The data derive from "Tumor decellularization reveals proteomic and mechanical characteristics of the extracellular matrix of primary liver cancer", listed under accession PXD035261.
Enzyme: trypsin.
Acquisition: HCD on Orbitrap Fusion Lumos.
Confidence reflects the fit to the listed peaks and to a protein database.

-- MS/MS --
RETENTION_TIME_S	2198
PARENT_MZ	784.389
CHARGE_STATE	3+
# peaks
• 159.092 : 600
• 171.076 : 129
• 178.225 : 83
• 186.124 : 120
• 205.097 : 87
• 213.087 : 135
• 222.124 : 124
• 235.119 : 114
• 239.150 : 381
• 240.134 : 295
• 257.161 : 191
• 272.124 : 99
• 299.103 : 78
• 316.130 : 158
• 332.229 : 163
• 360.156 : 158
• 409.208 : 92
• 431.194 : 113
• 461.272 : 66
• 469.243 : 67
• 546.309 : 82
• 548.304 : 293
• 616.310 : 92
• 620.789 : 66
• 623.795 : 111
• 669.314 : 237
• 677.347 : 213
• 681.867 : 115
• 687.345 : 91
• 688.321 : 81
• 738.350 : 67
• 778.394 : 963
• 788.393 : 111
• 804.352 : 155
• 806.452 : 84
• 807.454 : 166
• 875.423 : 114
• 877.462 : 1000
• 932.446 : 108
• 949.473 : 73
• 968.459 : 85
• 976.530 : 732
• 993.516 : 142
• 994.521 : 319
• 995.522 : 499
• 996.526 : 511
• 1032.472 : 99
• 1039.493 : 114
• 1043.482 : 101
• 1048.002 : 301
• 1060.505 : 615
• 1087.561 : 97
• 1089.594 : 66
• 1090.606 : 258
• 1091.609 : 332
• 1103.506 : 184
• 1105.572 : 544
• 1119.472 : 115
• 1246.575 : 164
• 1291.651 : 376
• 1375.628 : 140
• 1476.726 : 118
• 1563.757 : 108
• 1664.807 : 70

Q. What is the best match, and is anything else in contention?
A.
#1 KQPDFATSGQWEVVTESEGKK, 99%

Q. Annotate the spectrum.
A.
159.092  immonium W
186.124  int. GK
213.087  int. PD
239.150  b2-H2O
240.134  b2-NH3
257.161  b2
316.130  int. WE
332.229  y3
360.156  int. PDF
431.194  int. PDFA
461.272  y4
469.243  b4
548.304  y5
616.310  b5
623.795  b11++
677.347  y6
687.345  b6
688.321  b12++
778.394  y7
788.393  b7
875.423  b8
877.462  y8
932.446  b9
976.530  y9
1039.493  y19-NH3++
1043.482  b10-NH3
1048.002  y19++
1060.505  b10
1087.561  y10-H2O
1105.572  y10
1246.575  b11
1291.651  y11
1375.628  b12
1476.726  y13
1563.757  y14
1664.807  y15

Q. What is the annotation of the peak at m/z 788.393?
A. The signal at m/z 788.393 corresponds to b7, namely the first 7 residues (KQPDFAT), charge 1+.

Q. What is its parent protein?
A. Flavin-containing monooxygenase 5 (FMO5, P49326), residues 116 to 136.